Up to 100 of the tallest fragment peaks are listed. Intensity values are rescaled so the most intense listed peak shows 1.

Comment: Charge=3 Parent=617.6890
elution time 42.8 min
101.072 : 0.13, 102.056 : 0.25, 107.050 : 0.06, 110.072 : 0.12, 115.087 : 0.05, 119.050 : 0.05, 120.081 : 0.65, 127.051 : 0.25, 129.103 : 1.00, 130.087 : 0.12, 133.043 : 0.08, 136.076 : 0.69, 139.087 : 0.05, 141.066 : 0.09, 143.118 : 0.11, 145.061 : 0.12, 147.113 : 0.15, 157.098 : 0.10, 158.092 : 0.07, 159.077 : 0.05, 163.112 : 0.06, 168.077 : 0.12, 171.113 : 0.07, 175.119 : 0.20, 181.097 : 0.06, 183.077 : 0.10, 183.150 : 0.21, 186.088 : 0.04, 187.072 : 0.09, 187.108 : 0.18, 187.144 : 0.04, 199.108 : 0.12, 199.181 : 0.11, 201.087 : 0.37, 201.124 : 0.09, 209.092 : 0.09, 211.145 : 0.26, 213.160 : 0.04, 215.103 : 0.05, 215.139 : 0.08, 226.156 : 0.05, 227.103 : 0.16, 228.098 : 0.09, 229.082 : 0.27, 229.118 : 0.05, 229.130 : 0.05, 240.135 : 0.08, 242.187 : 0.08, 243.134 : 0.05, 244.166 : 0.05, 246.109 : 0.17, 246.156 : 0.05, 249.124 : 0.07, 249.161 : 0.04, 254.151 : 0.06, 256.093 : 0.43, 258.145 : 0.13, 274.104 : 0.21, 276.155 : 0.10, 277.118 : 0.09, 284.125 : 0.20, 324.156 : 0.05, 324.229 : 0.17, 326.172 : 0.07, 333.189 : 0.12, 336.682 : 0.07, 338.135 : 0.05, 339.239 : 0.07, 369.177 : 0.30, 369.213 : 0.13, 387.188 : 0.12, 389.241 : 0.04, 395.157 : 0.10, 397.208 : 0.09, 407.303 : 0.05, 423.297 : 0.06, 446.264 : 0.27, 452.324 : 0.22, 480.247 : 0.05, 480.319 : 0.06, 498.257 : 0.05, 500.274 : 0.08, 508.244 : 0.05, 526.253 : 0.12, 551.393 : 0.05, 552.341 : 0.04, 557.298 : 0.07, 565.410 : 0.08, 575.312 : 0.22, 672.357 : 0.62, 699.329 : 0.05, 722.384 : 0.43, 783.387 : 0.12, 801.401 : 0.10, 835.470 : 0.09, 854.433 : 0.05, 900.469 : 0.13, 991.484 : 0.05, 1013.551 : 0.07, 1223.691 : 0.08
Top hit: (cam)-DTIIKPLLVEPEGLEK
ID confidence: 0.75
Ion assignments:
147.11 → y1
276.16 → y2
389.24 → y3
446.26 → y4
672.36 → y6
336.68 → y6++
801.40 → y7
900.47 → y8
1013.55 → y9
1223.69 → y11
274.10 → b2
387.19 → b3
500.27 → b4
129.10 → y1-H2O
130.09 → y1-NH3
258.15 → y2-H2O
557.30 → y5-H2O
783.39 → y7-H2O
256.09 → b2-H2O
369.18 → b3-H2O
145.06 → a1
246.11 → a2
284.13 → internal-PEG
324.23 → internal-PLL
326.17 → internal-VEP
339.24 → internal-IKP
397.21 → internal-PEGL
423.30 → internal-PLLV
452.32 → internal-IIKP
526.25 → internal-PEGLE
552.34 → internal-PLLVE
102.06 → imm. E

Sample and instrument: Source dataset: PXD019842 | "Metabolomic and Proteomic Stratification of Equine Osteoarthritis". The analysed material came from Equus caballus. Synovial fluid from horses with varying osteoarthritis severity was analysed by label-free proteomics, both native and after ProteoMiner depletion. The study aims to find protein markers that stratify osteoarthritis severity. The sample: material: synovial fluid; extract: native (no depletion). Digest: trypsin. The data come from Q Exactive.